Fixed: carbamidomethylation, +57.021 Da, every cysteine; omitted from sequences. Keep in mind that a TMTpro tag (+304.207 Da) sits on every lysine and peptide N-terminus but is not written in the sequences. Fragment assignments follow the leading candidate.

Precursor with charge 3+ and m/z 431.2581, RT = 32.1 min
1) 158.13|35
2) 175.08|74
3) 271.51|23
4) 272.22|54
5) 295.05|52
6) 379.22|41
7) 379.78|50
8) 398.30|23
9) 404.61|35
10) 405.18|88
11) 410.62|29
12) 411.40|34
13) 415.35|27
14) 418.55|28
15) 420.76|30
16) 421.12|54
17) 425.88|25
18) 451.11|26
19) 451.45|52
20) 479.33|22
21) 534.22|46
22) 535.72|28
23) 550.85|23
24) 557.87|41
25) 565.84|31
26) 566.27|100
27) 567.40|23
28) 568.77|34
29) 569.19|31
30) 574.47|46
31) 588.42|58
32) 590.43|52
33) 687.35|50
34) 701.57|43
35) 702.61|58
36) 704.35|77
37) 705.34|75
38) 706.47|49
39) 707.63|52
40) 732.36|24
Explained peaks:
- y1 +K, 451.45
- y2 +H, 588.42
- y4 +SG, 732.36
- y5++ +P, 415.35
- b5, 704.35
- b6++ +H, 421.12
Candidate: SAPSGHK
Conf.: 0.95
Elemental formula: C44[13C]14H96N12[15N]4O16; Mass error: -1.3 ppm; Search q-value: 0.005; Source protein: mRNA-decapping enzyme 1A (DCP1A, Q9NPI6); Stretches of unproven order: S1-A2, S4-G5

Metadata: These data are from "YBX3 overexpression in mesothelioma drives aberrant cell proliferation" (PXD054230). The sample derives from Homo sapiens. OOPS (AGPC phase partition) interfaces and inputs solubilised in RapiGest, reduced, alkylated, trypsin digested, TMTpro labelled, high-pH reverse-phase fractionated; nano-LC C18 on Orbitrap Eclipse, DDA with TMT MS2/MS3. Sample details: material: cultured cells; mixed conditions: mesothelioma patient-derived cell lines 7T, 8T, 13T and healthy primary control cells. Protease used: trypsin. Fragment ions were generated by CID. Expect fragment mass errors of up to 0.5 m/z.